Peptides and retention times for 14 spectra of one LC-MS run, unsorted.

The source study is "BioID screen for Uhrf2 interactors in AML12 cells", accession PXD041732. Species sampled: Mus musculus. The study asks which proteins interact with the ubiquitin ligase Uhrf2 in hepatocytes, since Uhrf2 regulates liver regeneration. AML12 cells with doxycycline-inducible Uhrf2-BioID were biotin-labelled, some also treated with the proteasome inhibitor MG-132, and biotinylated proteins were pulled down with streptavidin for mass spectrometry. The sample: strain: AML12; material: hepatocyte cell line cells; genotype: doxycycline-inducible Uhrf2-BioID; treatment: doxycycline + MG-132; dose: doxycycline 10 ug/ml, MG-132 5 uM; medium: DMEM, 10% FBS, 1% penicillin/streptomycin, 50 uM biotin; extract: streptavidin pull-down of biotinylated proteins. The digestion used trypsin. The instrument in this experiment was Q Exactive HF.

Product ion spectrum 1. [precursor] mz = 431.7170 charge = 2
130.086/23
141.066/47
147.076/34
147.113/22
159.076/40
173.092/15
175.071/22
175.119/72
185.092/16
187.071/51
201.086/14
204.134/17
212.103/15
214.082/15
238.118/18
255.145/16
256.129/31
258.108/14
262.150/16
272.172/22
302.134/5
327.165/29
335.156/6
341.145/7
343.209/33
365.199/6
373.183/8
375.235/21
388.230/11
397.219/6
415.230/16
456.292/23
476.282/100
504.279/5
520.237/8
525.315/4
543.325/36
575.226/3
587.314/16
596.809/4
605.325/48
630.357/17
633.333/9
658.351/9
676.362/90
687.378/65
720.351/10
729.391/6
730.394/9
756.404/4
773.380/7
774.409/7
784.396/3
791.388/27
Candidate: ADAETLSR
Probability correct: 0.99
Alternatives: none close
Peak annotations: 159.08 -> a2, 173.09 -> internal AE-CO, 175.12 -> y1, 187.07 -> b2, 201.09 -> internal AE, 258.11 -> b3, 262.15 -> y2, 302.13 -> internal AET, 375.24 -> y3, 476.28 -> y4, 587.31 -> y5-H2O, 605.33 -> y5, 658.35 -> y6-H2O, 676.36 -> y6, 773.38 -> y7-H2O, 791.39 -> y7
tR = 20.4 min

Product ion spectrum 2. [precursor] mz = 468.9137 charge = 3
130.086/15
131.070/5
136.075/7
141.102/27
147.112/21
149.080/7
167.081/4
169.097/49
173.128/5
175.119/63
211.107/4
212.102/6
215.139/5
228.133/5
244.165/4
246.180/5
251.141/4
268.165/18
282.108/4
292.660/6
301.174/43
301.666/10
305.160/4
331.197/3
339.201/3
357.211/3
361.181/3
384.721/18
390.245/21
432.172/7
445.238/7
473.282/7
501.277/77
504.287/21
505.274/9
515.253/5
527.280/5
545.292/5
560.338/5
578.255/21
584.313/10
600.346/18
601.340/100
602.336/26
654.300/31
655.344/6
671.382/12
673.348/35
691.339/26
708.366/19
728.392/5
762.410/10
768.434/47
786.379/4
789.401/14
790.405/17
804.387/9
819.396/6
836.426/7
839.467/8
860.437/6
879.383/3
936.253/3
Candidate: KLDSTAGMPNSKR
Probability correct: 0.99
Alternatives: none close
Peak annotations: 175.12 -> y1, 292.66 -> y5-NH3++, 301.17 -> y5++, 339.20 -> b3-H2O, 357.21 -> b3, 390.25 -> y3, 504.29 -> y4, 527.28 -> b5-H2O, 545.29 -> b5, 584.31 -> y5-NH3, 601.34 -> y5, 655.34 -> b7-H2O, 673.35 -> b7, 786.38 -> b8-H2O, 789.40 -> y7, 804.39 -> b8, 860.44 -> y8
tR = 28.6 min

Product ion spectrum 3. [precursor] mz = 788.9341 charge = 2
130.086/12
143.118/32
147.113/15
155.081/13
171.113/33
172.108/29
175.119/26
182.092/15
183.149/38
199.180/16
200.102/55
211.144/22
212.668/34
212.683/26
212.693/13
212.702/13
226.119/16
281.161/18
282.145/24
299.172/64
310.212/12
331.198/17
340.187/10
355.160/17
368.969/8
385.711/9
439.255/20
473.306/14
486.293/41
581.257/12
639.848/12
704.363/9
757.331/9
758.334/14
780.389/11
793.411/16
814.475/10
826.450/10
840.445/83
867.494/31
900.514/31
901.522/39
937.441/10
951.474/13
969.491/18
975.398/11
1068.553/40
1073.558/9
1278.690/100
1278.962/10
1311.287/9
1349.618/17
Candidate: QAVPIVEPQEPEIK
Probability correct: 0.99
Alternatives: none close
Peak annotations: 130.09 -> y1-NH3, 143.12 -> internal AV-CO, 147.11 -> y1, 171.11 -> internal AV, 172.11 -> a2, 182.09 -> b2-H2O, 183.15 -> internal PI-CO, 200.10 -> b2, 211.14 -> internal PI, 226.12 -> internal PQ, 281.16 -> b3-H2O, 282.15 -> b3-NH3, 299.17 -> b3, 310.21 -> internal VPI, 340.19 -> internal PEI, 355.16 -> internal EPQ, 439.26 -> internal PIVE, 486.29 -> y4, 581.26 -> internal PQEPE, 639.85 -> y11++, 840.45 -> y7, 951.47 -> y8-H2O, 969.49 -> y8, 1068.55 -> y9, 1073.56 -> b10-H2O, 1278.69 -> y11
tR = 55.5 min

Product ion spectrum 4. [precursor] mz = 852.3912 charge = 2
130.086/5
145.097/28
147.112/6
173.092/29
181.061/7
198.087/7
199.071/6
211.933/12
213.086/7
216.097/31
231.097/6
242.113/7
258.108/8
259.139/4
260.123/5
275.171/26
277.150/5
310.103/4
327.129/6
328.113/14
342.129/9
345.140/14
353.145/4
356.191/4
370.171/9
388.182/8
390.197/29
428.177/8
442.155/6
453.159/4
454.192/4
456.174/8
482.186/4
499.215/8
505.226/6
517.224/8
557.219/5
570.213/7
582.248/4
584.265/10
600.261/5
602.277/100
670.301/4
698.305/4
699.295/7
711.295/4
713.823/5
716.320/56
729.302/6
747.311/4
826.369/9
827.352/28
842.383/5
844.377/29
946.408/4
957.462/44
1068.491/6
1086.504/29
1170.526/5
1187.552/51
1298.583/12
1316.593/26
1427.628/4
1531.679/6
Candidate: TASQETELQNPDDGAK
Probability correct: 0.99
Alternatives: none close
Peak annotations: 130.09 -> y1-NH3, 145.10 -> a2, 147.11 -> y1, 173.09 -> b2, 198.09 -> internal SQ-H2O, 213.09 -> internal PD, 216.10 -> internal SQ, 231.10 -> internal ET, 242.11 -> b3-H2O, 258.11 -> internal QE, 260.12 -> b3, 275.17 -> y3, 327.13 -> internal NPD, 328.11 -> internal PDD, 345.14 -> internal SQE, 356.19 -> internal LQN, 370.17 -> b4-H2O, 388.18 -> b4, 390.20 -> y4, 442.16 -> internal NPDD, 456.17 -> internal PDDGA, 499.22 -> b5-H2O, 505.23 -> y5, 517.22 -> b5, 584.27 -> y6-H2O, 600.26 -> b6-H2O, 602.28 -> y6, 698.31 -> y7-H2O, 699.30 -> y7-NH3, 713.82 -> y13-H2O++, 716.32 -> y7, 729.30 -> b7-H2O, 747.31 -> b7, 826.37 -> y8-H2O, 827.35 -> y8-NH3, 842.38 -> b8-H2O, 844.38 -> y8, 957.46 -> y9, 1068.49 -> y10-H2O, 1086.50 -> y10, 1170.53 -> y11-NH3, 1187.55 -> y11, 1298.58 -> y12-H2O, 1316.59 -> y12, 1427.63 -> y13-NH3, 1531.68 -> y14
tR = 27.7 min

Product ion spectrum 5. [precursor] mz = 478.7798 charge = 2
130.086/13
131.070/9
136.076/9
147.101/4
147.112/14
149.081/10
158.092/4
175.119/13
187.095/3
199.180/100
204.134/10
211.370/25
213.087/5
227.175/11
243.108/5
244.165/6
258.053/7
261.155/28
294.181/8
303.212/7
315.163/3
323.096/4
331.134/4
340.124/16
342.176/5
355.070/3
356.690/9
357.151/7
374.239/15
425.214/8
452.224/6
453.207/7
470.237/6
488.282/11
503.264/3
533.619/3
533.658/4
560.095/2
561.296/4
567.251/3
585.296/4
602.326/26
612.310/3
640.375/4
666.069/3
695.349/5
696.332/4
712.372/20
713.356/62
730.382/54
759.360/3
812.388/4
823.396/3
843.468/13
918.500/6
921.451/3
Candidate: LIQNNLGGK
Probability correct: 0.99
Alternatives: none close
Peak annotations: 130.09 -> y1-NH3, 147.11 -> y1, 199.18 -> a2, 204.13 -> y2, 227.18 -> b2, 243.11 -> internal QN, 261.16 -> y3, 342.18 -> internal NNL, 357.15 -> internal QNN, 374.24 -> y4, 470.24 -> internal IQNN, 488.28 -> y5, 585.30 -> y6-NH3, 602.33 -> y6, 713.36 -> y7-NH3, 730.38 -> y7, 843.47 -> y8
tR = 29.0 min

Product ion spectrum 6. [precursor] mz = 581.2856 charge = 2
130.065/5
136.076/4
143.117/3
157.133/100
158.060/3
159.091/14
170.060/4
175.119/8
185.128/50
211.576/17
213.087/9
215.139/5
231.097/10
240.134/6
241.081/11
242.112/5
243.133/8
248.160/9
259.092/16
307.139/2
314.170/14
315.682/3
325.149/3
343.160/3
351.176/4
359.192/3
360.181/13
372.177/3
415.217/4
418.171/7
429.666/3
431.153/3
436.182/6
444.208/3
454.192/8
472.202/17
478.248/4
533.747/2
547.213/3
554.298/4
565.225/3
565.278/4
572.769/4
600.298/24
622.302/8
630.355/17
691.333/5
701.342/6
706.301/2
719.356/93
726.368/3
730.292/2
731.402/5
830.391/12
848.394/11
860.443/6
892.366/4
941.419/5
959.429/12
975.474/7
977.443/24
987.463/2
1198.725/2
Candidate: ALEEPGSTEKT
Probability correct: 0.99
Alternatives: none close
Peak annotations: 157.13 -> a2, 185.13 -> b2, 213.09 -> internal TE-H2O, 215.14 -> internal LE-CO, 231.10 -> internal TE, 241.08 -> internal EE-H2O, 242.11 -> internal PGS, 243.13 -> internal LE, 248.16 -> y2, 259.09 -> internal EE, 314.17 -> b3, 343.16 -> internal PGST, 351.18 -> y7-H2O++, 359.19 -> y3-H2O, 360.18 -> y7++, 372.18 -> internal LEE, 472.20 -> internal PGSTE, 478.25 -> y4, 565.28 -> y5, 572.77 -> precursor-NH3++, 600.30 -> internal PGSTEK, 622.30 -> y6, 701.34 -> y7-H2O, 719.36 -> y7, 830.39 -> y8-H2O, 848.39 -> y8, 959.43 -> y9-H2O, 977.44 -> y9
tR = 24.5 min

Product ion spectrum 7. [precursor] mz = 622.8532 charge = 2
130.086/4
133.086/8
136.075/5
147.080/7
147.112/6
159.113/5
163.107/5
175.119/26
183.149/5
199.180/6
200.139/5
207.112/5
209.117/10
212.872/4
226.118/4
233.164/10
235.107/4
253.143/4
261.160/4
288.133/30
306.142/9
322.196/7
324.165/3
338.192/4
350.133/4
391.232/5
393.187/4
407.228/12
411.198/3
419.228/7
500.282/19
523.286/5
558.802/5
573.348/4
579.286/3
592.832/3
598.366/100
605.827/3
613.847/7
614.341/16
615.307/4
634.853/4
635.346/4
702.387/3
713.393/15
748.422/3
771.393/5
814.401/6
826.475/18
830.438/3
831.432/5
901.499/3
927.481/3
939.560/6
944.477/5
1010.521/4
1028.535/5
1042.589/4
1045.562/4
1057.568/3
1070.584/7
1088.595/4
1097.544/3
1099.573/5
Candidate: KATIEELRER
Probability correct: 0.99
Alternatives: none close
Peak annotations: 175.12 -> y1, 200.14 -> b2, 523.29 -> y8++, 558.80 -> y9++, 573.35 -> y4, 613.85 -> precursor-H2O++, 614.34 -> precursor-NH3++, 702.39 -> y5, 814.40 -> y6-NH3, 831.43 -> y6, 927.48 -> y7-NH3, 1028.54 -> y8-NH3, 1042.59 -> a9, 1045.56 -> y8, 1070.58 -> b9, 1099.57 -> y9-NH3
tR = 69.4 min

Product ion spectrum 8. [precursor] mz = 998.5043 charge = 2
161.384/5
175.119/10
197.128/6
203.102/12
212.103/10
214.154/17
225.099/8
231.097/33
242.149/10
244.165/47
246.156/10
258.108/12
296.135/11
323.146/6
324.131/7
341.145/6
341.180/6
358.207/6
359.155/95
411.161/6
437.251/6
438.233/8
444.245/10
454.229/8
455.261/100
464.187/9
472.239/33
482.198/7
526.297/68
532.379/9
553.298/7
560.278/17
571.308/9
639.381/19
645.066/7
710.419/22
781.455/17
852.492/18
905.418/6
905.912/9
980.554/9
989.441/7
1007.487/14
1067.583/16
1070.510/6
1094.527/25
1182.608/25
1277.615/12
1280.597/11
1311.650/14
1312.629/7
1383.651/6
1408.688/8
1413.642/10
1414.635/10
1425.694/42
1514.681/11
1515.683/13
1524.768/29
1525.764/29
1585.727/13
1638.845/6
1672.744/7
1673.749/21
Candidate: TEQIVNEDSQAAALAPNPK
Probability correct: 0.99
Alternatives: none close
Peak annotations: 203.10 -> a2, 212.10 -> internal PN, 214.15 -> internal QI-CO, 231.10 -> b2, 242.15 -> internal QI, 244.17 -> y2, 258.11 -> internal EQ, 341.15 -> b3-H2O, 341.18 -> y3-NH3, 358.21 -> y3, 359.16 -> b3, 437.25 -> y4-H2O, 438.23 -> y4-NH3, 444.25 -> a4, 454.23 -> b4-H2O, 455.26 -> y4, 472.24 -> b4, 526.30 -> y5, 553.30 -> b5-H2O, 571.31 -> b5, 639.38 -> y6, 710.42 -> y7, 781.46 -> y8, 852.49 -> y9, 980.55 -> y10, 1067.58 -> y11, 1182.61 -> y12, 1311.65 -> y13, 1425.69 -> y14, 1524.77 -> y15, 1525.76 -> y15 isotope
tR = 47.6 min

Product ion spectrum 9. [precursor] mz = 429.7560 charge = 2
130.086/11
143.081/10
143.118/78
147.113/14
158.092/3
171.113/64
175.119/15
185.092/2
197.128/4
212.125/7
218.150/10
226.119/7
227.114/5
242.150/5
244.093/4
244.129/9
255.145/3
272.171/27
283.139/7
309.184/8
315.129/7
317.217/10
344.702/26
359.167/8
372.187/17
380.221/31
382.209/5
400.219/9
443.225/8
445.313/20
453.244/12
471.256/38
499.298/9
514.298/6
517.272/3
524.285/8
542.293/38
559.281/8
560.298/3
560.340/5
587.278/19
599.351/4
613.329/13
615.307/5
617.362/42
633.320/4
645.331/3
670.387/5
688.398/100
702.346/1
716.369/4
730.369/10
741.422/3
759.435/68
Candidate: VAAGDKVAK
Probability correct: 0.99
Alternatives: none close
Peak annotations: 130.09 -> y1-NH3, 143.08 -> internal AA, 143.12 -> a2, 147.11 -> y1, 171.11 -> b2, 218.15 -> y2, 242.15 -> b3, 244.09 -> internal AGD, 244.13 -> internal DK, 309.18 -> y6++, 315.13 -> internal AAGD, 317.22 -> y3, 344.70 -> y7++, 372.19 -> internal AGDK, 380.22 -> y8++, 400.22 -> internal GDKV, 445.31 -> y4, 514.30 -> a6, 524.29 -> b6-H2O, 542.29 -> b6, 560.34 -> y5, 599.35 -> y6-H2O, 617.36 -> y6, 670.39 -> y7-H2O, 688.40 -> y7, 741.42 -> y8-H2O, 759.44 -> y8
tR = 16.3 min

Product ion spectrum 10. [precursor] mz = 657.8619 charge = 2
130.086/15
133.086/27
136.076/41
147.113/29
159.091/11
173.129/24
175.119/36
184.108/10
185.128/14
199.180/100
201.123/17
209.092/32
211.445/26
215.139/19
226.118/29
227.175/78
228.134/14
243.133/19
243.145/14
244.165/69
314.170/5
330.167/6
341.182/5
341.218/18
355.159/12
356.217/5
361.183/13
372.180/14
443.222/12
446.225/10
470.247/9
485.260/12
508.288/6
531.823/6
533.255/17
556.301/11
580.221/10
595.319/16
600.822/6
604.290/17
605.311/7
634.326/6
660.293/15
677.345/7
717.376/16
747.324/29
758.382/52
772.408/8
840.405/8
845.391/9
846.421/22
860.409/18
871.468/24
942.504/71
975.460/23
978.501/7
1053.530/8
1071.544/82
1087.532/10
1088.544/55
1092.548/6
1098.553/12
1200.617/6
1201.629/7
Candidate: ILLEELASSDPK
Probability correct: 0.99
Alternatives: none close
Peak annotations: 130.09 -> y1-NH3, 147.11 -> y1, 185.13 -> internal LA, 199.18 -> a2, 215.14 -> internal LE-CO, 227.18 -> b2, 243.13 -> internal LE, 244.17 -> y2, 314.17 -> internal ELA, 341.18 -> y3-H2O, 356.22 -> internal LLE, 446.23 -> y4, 485.26 -> internal LLEE, 533.26 -> y5, 604.29 -> y6, 717.38 -> y7, 846.42 -> y8, 975.46 -> y9, 1088.54 -> y10, 1201.63 -> y11
Another precursor seems to contribute: NKEAIYSGYIR [z=2] - 175.12 -> y1, 243.15 -> b2, 443.22 -> b4, 508.29 -> y4, 595.32 -> y5, 758.38 -> y6, 871.47 -> y7, 942.50 -> y8, 1071.54 -> y9
tR = 67.1 min

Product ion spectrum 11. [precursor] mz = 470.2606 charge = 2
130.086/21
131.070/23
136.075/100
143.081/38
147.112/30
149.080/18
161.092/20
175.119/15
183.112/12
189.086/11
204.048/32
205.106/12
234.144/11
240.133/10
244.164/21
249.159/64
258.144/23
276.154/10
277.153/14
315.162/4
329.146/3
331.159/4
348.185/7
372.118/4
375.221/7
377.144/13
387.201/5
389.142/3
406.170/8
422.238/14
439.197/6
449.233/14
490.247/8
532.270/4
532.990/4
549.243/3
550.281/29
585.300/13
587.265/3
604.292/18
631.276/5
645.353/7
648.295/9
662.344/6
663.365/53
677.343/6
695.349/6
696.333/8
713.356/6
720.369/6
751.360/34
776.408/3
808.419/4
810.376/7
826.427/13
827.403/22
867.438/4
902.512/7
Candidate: LYLTTNSK
Probability correct: 0.99
Alternatives: none close
Peak annotations: 130.09 -> y1-NH3, 136.08 -> immonium Y, 147.11 -> y1, 234.14 -> y2, 249.16 -> a2, 277.15 -> b2, 331.16 -> y3-NH3, 348.19 -> y3, 449.23 -> y4, 532.27 -> y5-H2O, 550.28 -> y5, 645.35 -> y6-H2O, 663.37 -> y6, 808.42 -> y7-H2O, 826.43 -> y7
Another precursor seems to contribute: LNQYFQK [z=2] - 422.24 -> y3, 585.30 -> y4, 713.36 -> y5, 827.40 -> y6
tR = 34.7 min

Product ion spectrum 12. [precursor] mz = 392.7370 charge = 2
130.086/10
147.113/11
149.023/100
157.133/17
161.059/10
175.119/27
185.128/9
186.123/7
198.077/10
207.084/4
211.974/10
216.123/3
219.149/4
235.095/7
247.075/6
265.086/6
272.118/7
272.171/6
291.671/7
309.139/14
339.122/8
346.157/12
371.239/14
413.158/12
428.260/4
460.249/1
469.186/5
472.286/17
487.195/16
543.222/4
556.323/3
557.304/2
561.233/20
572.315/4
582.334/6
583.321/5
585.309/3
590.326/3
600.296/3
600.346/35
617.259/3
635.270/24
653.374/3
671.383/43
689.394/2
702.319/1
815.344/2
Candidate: IAQTPVR
Probability correct: 0.99
Alternatives: none close
Peak annotations: 157.13 -> a2, 175.12 -> y1, 185.13 -> b2, 291.67 -> y5-H2O++, 371.24 -> y3, 472.29 -> y4, 582.33 -> y5-H2O, 583.32 -> y5-NH3, 600.35 -> y5, 653.37 -> y6-H2O, 671.38 -> y6
tR = 22.3 min

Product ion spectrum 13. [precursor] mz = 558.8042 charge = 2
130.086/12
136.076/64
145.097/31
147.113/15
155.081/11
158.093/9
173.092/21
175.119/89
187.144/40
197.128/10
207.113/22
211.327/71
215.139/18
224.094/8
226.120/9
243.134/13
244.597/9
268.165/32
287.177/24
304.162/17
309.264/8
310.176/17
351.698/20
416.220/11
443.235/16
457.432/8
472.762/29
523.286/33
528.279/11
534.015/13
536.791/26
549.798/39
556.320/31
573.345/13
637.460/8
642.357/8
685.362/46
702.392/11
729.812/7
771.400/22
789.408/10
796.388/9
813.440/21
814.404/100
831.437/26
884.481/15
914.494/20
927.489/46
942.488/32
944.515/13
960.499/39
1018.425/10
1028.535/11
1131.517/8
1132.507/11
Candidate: ATIEELRER
Probability correct: 0.99
Alternatives: none close
Peak annotations: 145.10 -> a2, 155.08 -> b2-H2O, 158.09 -> y1-NH3, 173.09 -> b2, 175.12 -> y1, 187.14 -> internal TI-CO, 197.13 -> internal TI-H2O, 215.14 -> internal TI, 243.13 -> internal IE, 268.17 -> b3-H2O, 287.18 -> y4++, 304.16 -> y2, 351.70 -> y5++, 416.22 -> y6++, 443.24 -> y3-NH3, 472.76 -> y7++, 523.29 -> y8++, 528.28 -> internal EELR, 549.80 -> precursor-H2O++, 556.32 -> y4-NH3, 573.35 -> y4, 685.36 -> y5-NH3, 702.39 -> y5, 813.44 -> b7, 814.40 -> y6-NH3, 831.44 -> y6, 914.49 -> a8, 927.49 -> y7-NH3, 942.49 -> b8, 944.52 -> y7, 1028.54 -> y8-NH3
tR = 3.7 min

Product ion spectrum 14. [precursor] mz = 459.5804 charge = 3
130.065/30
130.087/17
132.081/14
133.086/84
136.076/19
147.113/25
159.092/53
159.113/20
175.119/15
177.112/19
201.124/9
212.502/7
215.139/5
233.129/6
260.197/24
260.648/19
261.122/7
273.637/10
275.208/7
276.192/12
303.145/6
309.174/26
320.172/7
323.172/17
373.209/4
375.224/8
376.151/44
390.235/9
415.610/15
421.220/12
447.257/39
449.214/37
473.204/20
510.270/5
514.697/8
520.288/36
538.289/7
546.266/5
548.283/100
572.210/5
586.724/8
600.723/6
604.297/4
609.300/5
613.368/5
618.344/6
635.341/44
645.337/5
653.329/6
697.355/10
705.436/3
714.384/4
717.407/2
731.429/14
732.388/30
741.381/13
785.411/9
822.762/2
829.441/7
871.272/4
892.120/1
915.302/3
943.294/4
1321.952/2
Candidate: YREVPPPYDIK
Probability correct: 0.99
Alternatives: none close
Peak annotations: 130.09 -> y1-NH3, 136.08 -> immonium Y, 147.11 -> y1, 260.20 -> y2, 303.15 -> b2-NH3, 320.17 -> b2, 323.17 -> b5++, 375.22 -> y3, 376.15 -> internal PYD, 421.22 -> a3, 449.21 -> b3, 473.20 -> internal PPYD, 520.29 -> a4, 538.29 -> y4, 548.28 -> b4, 635.34 -> y5, 645.34 -> b5, 714.38 -> y6-H2O, 732.39 -> y6, 829.44 -> y7
tR = 66.1 min